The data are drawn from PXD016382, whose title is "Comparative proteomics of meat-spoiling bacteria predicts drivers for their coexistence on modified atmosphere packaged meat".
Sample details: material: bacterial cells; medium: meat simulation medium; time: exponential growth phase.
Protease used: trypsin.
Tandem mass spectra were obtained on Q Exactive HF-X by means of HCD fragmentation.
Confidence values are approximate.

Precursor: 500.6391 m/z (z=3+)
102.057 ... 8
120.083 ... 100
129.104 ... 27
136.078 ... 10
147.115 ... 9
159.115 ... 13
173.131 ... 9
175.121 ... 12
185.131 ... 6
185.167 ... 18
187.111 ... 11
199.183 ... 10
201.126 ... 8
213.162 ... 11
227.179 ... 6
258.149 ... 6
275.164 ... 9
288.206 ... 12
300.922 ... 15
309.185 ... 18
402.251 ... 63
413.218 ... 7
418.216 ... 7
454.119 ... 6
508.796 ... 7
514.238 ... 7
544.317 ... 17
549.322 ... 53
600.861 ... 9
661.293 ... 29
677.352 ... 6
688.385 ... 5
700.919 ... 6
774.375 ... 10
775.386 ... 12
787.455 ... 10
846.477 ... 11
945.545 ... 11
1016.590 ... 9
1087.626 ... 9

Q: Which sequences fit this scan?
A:
1. VSLLAAVNQESIKK - confident, 99%

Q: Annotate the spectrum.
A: 147.12 -> y1, 846.48 -> y7, 945.55 -> y8, 1016.59 -> y9, 508.80 -> y9(2+), 1087.63 -> y10, 544.32 -> y10(2+), 600.86 -> y11(2+), 700.92 -> y13(2+), 187.11 -> b2, 129.10 -> y1-H2O, 159.12 -> a2, 102.06 -> imm. E

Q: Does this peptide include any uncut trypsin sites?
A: 1 left uncut: after K13.

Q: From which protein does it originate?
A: Alanine--tRNA ligase (alaS, A0AAW8RDL1, Carnobacterium divergens), residues 818 to 831.

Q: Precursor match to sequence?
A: Theory gives m/z 500.6312; the error is then +15.7 ppm.

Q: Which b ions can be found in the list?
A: b2.